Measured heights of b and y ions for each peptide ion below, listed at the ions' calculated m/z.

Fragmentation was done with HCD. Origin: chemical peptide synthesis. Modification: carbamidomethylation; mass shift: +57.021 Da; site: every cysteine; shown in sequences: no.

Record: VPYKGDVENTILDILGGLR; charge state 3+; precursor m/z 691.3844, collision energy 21
[175.119, 52] = y1
[345.224, 148] = y3
[402.246, 595] = y4
[428.766, 56] = y8^2
[485.308, 59] = y9^2
[515.330, 303] = y5
[552.272, 318] = b10^2
[608.814, 417] = b11^2
[628.414, 128] = y6
[665.356, 153] = b12^2
[722.870, 369] = b13^2
[743.441, 541] = y7
[779.412, 310] = b14^2
[835.954, 279] = b15^2
[856.525, 999] = y8
[888.446, 73] = b8
[938.512, 69] = y17^2
[969.609, 89] = y9
[1103.537, 144] = b10

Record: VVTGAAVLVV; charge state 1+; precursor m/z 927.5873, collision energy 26
[199.144, 13] = b2
[217.155, 12] = y2
[300.192, 13] = b3
[330.239, 6] = y3
[357.213, 9] = b4
[428.250, 93] = b5
[429.307, 10] = y4
[499.287, 775] = b6
[500.344, 8] = y5
[598.356, 838] = b7
[628.403, 4] = y7
[711.440, 999] = b8
[729.451, 16] = y8
[810.508, 325] = b9

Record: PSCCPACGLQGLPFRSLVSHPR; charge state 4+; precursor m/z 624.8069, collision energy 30
[175.119, 49] = y1
[185.092, 20] = b2
[205.119, 7] = y3^2
[272.172, 52] = y2
[298.169, 10] = y5^2
[345.123, 27] = b3
[399.228, 37] = y10^3
[409.231, 10] = y3
[496.263, 47] = y4
[498.616, 32] = y13^3
[505.153, 346] = b4
[549.812, 9] = y9^2
[595.331, 52] = y5
[598.338, 609] = y10^2
[602.206, 14] = b5
[608.661, 22] = y16^3
[654.880, 97] = y11^2
[664.691, 52] = y18^3
[673.243, 169] = b6
[683.391, 999] = y12^2
[718.035, 17] = y19^3
[747.420, 960] = y13^2
[795.447, 33] = y7
[803.962, 86] = y14^2
[832.473, 297] = y15^2
[833.274, 46] = b7
[851.387, 60] = b15^2
[890.295, 242] = b8
[912.489, 170] = y16^2
[948.007, 22] = y17^2
[996.533, 21] = y18^2
[1003.379, 55] = b9
[1188.459, 21] = b11

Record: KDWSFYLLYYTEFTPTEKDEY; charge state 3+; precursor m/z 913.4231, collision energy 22
[182.081, 352] = y1
[441.198, 134] = y7^2
[491.722, 104] = y8^2
[527.274, 58] = b8^2
[554.246, 128] = y4
[565.256, 50] = y9^2
[608.805, 136] = b9^2
[680.301, 71] = y11^2
[805.382, 113] = b12^2
[843.365, 88] = y13^2
[881.389, 999] = y7
[929.440, 197] = b14^2
[940.456, 85] = b7
[982.436, 430] = y8
[1053.540, 170] = b8
[1129.505, 301] = y9
[1214.573, 109] = b19^2
[1216.604, 166] = b9
[1258.547, 189] = y10
[1279.094, 256] = b20^2
[1359.595, 95] = y11

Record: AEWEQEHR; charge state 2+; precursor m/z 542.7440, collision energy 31
[175.119, 466] = y1
[201.087, 410] = b2
[312.178, 475] = y2
[387.166, 137] = b3
[441.220, 280] = y3
[442.704, 479] = y6^2
[507.225, 135] = y7^2
[569.279, 735] = y4
[698.322, 796] = y5
[884.401, 999] = y6

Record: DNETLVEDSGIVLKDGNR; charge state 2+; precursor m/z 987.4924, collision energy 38
[175.119, 159] = y1
[230.077, 396] = b2
[346.183, 999] = y3
[359.120, 303] = b3
[460.167, 235] = b4
[461.210, 132] = y4
[573.251, 38] = b5
[589.305, 119] = y5
[702.389, 175] = y6
[801.458, 175] = y7
[971.563, 82] = y9
[1058.595, 308] = y10
[1173.622, 203] = y11
[1302.665, 295] = y12
[1401.733, 177] = y13

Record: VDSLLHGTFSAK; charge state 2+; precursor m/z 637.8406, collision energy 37
[147.113, 589] = y1
[215.103, 799] = b2
[218.150, 314] = y2
[302.135, 942] = b3
[305.182, 301] = y3
[374.193, 491] = y7^2
[415.219, 172] = b4
[430.735, 139] = y8^2
[452.250, 220] = y4
[487.277, 34] = y9^2
[528.303, 67] = b5
[530.793, 117] = y10^2
[553.298, 200] = y5
[588.306, 87] = y11^2
[610.320, 999] = y6
[665.362, 112] = b6
[722.383, 56] = b7
[747.378, 990] = y7
[823.431, 77] = b8
[860.462, 370] = y8
[970.499, 28] = b9
[973.547, 62] = y9
[1057.531, 30] = b10
[1060.579, 101] = y10
[1175.605, 71] = y11

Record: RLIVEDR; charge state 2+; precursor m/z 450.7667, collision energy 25
[175.119, 814] = y1
[270.192, 22] = b2
[290.146, 999] = y2
[383.277, 56] = b3
[419.188, 14] = y3
[482.345, 104] = b4
[518.257, 38] = y4
[611.388, 687] = b5
[631.341, 71] = y5
[726.414, 559] = b6
[744.425, 198] = y6